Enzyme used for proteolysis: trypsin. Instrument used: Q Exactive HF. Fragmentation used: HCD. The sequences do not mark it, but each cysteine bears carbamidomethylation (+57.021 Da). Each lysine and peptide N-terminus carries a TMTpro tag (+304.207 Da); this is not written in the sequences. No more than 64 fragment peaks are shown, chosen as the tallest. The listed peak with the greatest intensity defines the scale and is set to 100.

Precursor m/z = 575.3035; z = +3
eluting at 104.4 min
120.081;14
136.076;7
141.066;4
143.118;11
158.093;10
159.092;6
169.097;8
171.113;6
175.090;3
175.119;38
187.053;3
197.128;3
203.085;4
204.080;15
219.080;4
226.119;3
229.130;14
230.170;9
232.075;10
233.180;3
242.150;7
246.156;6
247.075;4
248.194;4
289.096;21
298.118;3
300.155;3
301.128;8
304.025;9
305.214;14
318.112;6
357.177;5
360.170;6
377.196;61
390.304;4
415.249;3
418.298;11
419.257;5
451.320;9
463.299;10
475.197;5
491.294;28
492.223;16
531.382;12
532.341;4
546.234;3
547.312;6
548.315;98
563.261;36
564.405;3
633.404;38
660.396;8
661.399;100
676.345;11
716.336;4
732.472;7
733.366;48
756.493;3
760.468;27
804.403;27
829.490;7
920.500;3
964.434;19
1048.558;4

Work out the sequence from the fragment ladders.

The precursor ion at m/z 575.3035 carries charge 3+, so its neutral mass is 1722.889 Da.

y ladder as read from the C-terminus, with water plus a proton (19.018) as the base:
y1 175.119: +156.101 = R
y2 246.156: +71.037 = A
y3 377.196: +131.040 = M
y4 492.223: +115.027 = D
y5 563.261: +71.038 = A
y6 676.345: +113.084 = L/I
y7 733.366: +57.021 = G
y8 804.403: +71.037 = A
y9 964.434: +160.031 = C(+57.02)
From the final y ion to the full peptide (MH+): 759.46 = unidentified residues

The b series is read from the N-terminus and starts from a proton (1.007):
b1 491.294: +490.287 = W with the terminal +304.21
b2 548.315: +57.021 = G
b3 661.399: +113.084 = L/I
b4 760.468: +99.069 = V
b5 920.500: +160.032 = C(+57.02)
b(n) 1048.558: +128.058 = a gap (could be Q, or A + G, in either order)

The peptide WGLVCAGLADMAR is the match, with a theoretical mass of 1722.887 Da. Caveat: nothing in these steps tells L from I.

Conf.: 0.99
Peak labels:
| m/z | ion |
|---|---|
| 175.12 | y1 |
| 246.16 | y2 |
| 377.20 | y3 |
| 492.22 | y4 |
| 563.26 | y5 |
| 676.35 | y6 |
| 733.37 | y7 |
| 804.40 | y8 |
| 964.43 | y9 |
| 491.29 | b1 |
| 548.32 | b2 |
| 661.40 | b3 |
| 760.47 | b4 |
| 920.50 | b5 |
| 1048.56 | b7 |
| 158.09 | y1-NH3 |
| 229.13 | y2-NH3 |
| 360.17 | y3-NH3 |
| 475.20 | y4-NH3 |
| 546.23 | y5-NH3 |
| 716.34 | y7-NH3 |
| 463.30 | a1 |
| 633.40 | a3 |
| 732.47 | a4 |
| 143.12 | internal GL-CO |
| 171.11 | internal GL |
| 175.09 | internal MA-CO |
| 203.09 | internal MA |
| 204.08 | internal CA-CO |
| 219.08 | internal DM-CO |
| 232.08 | internal CA |
| 242.15 | internal AGL |
| 247.08 | internal DM |
| 289.10 | internal CAG |
| 300.16 | internal LAD |
| 318.11 | internal ADM |
| 357.18 | internal GLAD |
| 159.09 | imm W |
| 305.21 | tag ion |